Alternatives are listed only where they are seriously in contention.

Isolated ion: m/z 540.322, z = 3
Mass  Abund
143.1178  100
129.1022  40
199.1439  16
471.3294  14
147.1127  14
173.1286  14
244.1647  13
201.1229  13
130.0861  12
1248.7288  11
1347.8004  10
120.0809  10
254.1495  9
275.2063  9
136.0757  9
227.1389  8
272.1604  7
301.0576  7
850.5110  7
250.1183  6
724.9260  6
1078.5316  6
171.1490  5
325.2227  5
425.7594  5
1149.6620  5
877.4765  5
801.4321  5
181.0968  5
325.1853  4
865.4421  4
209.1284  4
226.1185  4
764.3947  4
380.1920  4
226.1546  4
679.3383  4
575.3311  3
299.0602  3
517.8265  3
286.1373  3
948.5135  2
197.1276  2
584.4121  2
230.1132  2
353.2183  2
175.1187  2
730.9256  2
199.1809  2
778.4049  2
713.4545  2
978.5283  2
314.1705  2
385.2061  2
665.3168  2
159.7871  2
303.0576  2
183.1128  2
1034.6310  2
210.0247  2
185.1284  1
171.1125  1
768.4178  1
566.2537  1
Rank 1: (+57.02)-ITVVDALHEIPVKK (0.85)
Monoisotopic mass: 1617.9454 Da; Intensity explained: 75%; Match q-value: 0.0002; Protein: Insulin-like growth factor-binding protein 7 (IGFBP7, Q16270); Protein positions: 263-276; Protein's organism: Homo sapiens
Ions assigned: 129.10 (y1-H2O), 130.09 (y1-NH3), 143.12 (a1), 147.11 (y1), 171.11 (b1), 171.15 (internal VV-CO), 173.13 (internal TV-CO), 183.11 (internal TV-H2O), 185.13 (internal AL), 197.13 (internal PV), 199.14 (internal VV), 201.12 (internal TV), 244.16 (a2), 254.15 (b2-H2O), 272.16 (b2), 275.21 (y2), 286.14 (internal VDA), 314.17 (internal VVD), 325.22 (internal PVK), 353.22 (b3-H2O), 380.19 (internal LHE), 385.21 (internal VVDA), 425.76 (y7++), 471.33 (y4), 517.83 (y9++), 575.33 (y10++), 584.41 (y5), 713.45 (y6), 724.93 (y13++), 850.51 (y7), 1034.63 (y9), 1149.66 (y10), 1248.73 (y11), 1347.80 (y12)

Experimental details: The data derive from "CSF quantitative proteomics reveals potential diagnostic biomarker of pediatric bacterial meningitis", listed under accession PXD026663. The analysed material came from Homo sapiens. Sample conditions: material: cerebrospinal fluid. Proteins were digested with trypsin. Which instrument? Q Exactive. Processing: isotope clusters collapsed and converted to charge 1; other peaks left as measured.